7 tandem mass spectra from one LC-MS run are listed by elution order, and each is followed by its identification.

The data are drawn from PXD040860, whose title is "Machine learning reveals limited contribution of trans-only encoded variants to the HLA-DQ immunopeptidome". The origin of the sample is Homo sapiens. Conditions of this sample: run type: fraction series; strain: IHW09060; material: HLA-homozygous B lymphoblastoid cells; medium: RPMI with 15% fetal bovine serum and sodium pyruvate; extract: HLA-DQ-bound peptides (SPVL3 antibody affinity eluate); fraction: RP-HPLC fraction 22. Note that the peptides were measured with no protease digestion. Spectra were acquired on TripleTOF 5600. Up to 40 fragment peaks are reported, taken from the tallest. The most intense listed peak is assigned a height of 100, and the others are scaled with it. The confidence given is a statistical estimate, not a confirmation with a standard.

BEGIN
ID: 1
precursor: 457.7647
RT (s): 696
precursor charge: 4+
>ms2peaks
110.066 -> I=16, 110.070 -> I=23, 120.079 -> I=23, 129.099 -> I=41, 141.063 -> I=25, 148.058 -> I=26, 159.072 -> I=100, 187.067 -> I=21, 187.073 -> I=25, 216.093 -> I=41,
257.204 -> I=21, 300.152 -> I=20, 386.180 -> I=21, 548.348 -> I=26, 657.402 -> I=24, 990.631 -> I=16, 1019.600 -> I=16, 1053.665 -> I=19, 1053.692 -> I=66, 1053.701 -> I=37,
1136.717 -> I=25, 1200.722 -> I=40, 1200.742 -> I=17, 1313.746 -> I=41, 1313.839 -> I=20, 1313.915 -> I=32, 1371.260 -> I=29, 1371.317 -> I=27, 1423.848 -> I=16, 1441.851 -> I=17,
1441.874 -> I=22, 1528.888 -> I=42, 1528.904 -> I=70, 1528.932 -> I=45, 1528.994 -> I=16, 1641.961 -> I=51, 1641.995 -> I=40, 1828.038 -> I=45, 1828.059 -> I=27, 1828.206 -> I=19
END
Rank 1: DALSQLM(ox)NGPIRKKLK - 90%
Modified residues: oxidation on M7
Monoisotopic mass: 1827.0400 Da
Precursor mass error: -5.6 ppm
Share of listed intensity explained: 38%
Bond coverage: 6 of 15
Taxon: Homo sapiens
Annotated peaks:
ion	m/z
y9	1053.692
y10	1200.722
y11	1313.839
y11++	657.402
y12	1441.874
y13	1528.904
y14	1641.995
b2	187.073
b3	300.152
y10-CH4SO	1136.717
a2	159.072
parent	1828.059

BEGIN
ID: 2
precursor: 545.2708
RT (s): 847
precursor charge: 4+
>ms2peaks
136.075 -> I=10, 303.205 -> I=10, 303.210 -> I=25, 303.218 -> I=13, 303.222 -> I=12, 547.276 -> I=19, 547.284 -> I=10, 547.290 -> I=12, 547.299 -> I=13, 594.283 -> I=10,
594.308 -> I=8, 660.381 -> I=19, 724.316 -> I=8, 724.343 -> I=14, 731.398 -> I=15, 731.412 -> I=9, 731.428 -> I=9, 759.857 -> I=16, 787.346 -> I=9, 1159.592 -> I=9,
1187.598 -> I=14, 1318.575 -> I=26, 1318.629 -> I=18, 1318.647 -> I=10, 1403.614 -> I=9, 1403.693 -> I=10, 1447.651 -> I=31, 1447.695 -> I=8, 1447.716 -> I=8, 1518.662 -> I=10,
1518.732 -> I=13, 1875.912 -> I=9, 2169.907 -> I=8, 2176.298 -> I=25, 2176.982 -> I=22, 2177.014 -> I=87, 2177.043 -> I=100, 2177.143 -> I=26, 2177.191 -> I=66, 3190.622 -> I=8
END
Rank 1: TPGRGRQMSCLMEALEDKR - 90%
Modified residues: none
Monoisotopic mass: 2177.0504 Da
Precursor mass error: +1.7 ppm
Share of listed intensity explained: 26%
Bond coverage: 6 of 18
Taxon: Homo sapiens
Annotated peaks:
ion	m/z
y2	303.210
y4	547.284
y5	660.381
y6	731.398
b11	1187.598
b11++	594.283
b12	1318.629
b13	1447.651
b13++	724.343
b14	1518.732
b14++	759.857
b17	1875.912
a11	1159.592

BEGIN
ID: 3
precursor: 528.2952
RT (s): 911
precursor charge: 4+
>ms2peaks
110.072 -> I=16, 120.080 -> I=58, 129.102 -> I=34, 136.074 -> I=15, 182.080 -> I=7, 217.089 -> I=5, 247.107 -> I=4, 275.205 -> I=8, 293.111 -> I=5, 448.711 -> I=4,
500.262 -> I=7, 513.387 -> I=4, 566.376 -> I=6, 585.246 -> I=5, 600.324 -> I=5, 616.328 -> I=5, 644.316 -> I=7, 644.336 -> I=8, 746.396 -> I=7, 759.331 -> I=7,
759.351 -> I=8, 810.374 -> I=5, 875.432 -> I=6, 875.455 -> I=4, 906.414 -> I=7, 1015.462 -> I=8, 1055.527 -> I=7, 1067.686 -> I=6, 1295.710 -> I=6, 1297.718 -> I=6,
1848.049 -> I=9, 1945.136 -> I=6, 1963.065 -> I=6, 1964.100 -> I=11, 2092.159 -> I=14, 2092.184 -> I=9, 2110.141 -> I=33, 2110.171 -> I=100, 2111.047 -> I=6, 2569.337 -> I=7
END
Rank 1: FDQRVMEHFIKLYKKK - 90%
Modified residues: none
Monoisotopic mass: 2109.1557 Da
Precursor mass error: -1.9 ppm
Share of listed intensity explained: 45%
Bond coverage: 6 of 15
Taxon: Homo sapiens
Annotated peaks:
ion	m/z
y2	275.205
y4	566.376
y8	1067.686
y14	1848.049
y15	1963.065
b7	906.414
y1-H2O	129.102
b6-H2O	759.351
parent	2110.141
immonium H	110.072
immonium F	120.080
immonium Y	136.074
y15 isotope	1964.100

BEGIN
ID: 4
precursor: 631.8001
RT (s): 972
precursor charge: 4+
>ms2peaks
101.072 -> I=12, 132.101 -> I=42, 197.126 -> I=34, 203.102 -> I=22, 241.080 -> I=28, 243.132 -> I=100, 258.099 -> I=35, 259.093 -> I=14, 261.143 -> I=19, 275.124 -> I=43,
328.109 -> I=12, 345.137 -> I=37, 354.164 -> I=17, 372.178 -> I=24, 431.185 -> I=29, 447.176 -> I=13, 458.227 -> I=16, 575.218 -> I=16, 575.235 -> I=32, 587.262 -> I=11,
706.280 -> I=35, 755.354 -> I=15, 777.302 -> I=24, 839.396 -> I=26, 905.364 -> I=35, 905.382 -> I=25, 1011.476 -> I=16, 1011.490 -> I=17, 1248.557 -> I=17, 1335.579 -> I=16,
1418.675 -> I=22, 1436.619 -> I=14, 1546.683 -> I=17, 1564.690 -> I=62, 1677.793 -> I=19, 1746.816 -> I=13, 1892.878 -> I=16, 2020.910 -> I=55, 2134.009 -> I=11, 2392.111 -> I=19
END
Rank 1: HHGDQMAQKSQSTQISQELEEL - 99%
Modified residues: none
Monoisotopic mass: 2523.1660 Da
Precursor mass error: +2.1 ppm
Share of listed intensity explained: 70%
Bond coverage: 15 of 21
Taxon: Homo sapiens
Annotated peaks:
ion	m/z
y1	132.101
y2	261.143
b2	275.124
b4	447.176
b5	575.235
b6	706.280
b7	777.302
b8	905.364
b11	1248.557
b12	1335.579
b13	1436.619
b14	1564.690
b15	1677.793
b15++	839.396
b17	1892.878
b18++	1011.476
b20+++	755.354
y2-H2O	243.132
y3-H2O	372.178
b6-NH3++	345.137
b13-H2O	1418.675
b14-H2O	1546.683
b16-H2O	1746.816
EE-H2O internal	241.080
EE internal	259.093
ISQE internal	458.227
immonium Q	101.072

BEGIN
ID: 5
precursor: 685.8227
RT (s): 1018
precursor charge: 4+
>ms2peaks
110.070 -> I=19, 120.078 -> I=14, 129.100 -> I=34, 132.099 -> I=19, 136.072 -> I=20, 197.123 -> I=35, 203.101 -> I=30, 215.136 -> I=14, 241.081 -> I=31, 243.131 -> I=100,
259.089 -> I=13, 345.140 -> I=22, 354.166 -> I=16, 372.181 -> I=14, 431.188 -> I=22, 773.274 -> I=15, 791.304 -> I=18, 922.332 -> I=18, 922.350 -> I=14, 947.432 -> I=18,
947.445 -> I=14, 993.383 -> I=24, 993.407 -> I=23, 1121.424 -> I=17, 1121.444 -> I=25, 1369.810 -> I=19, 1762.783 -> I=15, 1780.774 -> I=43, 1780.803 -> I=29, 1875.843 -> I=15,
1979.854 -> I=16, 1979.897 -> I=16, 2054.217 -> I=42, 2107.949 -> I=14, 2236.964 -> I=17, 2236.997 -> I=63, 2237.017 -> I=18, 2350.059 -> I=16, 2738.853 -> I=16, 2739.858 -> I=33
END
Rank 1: ESHHGDQMAQKSQSTQISQELEEL - 90%
Modified residues: none
Monoisotopic mass: 2739.2406 Da
Precursor mass error: +7.7 ppm
Share of listed intensity explained: 36%
Bond coverage: 7 of 23
Taxon: Homo sapiens
Annotated peaks:
ion	m/z
y1	132.099
b7	791.304
b8	922.350
b9	993.383
b10	1121.444
b16	1780.774
b17++	947.432
y2-H2O	243.131
y3-H2O	372.181
b16-H2O	1762.783
b17-H2O	1875.843
SQE internal	345.140
immonium H	110.070

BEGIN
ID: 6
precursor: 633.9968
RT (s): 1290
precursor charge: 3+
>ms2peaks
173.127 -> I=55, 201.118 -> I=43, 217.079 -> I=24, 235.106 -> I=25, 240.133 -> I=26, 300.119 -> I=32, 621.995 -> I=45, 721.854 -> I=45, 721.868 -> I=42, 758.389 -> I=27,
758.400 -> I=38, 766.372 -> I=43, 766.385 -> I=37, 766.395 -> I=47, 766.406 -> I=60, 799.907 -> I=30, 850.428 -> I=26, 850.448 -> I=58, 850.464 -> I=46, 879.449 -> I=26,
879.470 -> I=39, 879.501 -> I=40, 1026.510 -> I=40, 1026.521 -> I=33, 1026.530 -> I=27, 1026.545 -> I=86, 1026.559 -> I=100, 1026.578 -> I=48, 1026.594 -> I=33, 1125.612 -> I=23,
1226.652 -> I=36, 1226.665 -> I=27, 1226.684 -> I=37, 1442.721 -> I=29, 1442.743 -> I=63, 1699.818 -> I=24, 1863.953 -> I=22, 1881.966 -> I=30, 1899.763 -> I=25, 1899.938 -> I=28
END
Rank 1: VTTGVSETVFLPREDHL - 99%
Modified residues: none
Monoisotopic mass: 1898.9738 Da
Precursor mass error: -2.7 ppm
Share of listed intensity explained: 26%
Bond coverage: 8 of 16
Taxon: Homo sapiens
Annotated peaks:
ion	m/z
y6	766.385
y7	879.470
y8	1026.530
y9	1125.612
y10	1226.652
y12	1442.721
y12++	721.868
y14++	799.907
y15	1699.818
y15++	850.428
b2	201.118
a2	173.127

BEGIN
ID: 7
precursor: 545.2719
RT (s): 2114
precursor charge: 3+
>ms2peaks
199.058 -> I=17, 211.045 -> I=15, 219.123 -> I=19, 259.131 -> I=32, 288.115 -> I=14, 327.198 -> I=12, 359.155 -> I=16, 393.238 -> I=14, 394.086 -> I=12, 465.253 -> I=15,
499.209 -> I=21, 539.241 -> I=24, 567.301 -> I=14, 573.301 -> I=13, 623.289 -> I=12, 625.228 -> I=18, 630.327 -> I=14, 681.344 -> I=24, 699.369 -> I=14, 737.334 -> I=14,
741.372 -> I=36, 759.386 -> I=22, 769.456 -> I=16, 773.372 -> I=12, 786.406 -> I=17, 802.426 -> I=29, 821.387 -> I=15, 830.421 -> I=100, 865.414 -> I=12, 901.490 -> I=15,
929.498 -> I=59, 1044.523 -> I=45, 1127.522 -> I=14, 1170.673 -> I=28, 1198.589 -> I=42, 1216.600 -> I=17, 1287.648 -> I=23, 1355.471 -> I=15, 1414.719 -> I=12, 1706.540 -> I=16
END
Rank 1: DLRSWTAVDTAAQIS - 99%
Modified residues: none
Monoisotopic mass: 1632.8107 Da
Precursor mass error: -10.3 ppm
Share of listed intensity explained: 53%
Bond coverage: 7 of 14
Taxon: Homo sapiens
Annotated peaks:
ion	m/z
b6	759.386
b7	830.421
b8	929.498
b8++	465.253
b9	1044.523
b10++	573.301
b11	1216.600
b12	1287.648
y8-H2O	786.406
b6-H2O	741.372
b11-H2O	1198.589
b13-H2O++	699.369
a7	802.426
a8	901.490
DTAA internal	359.155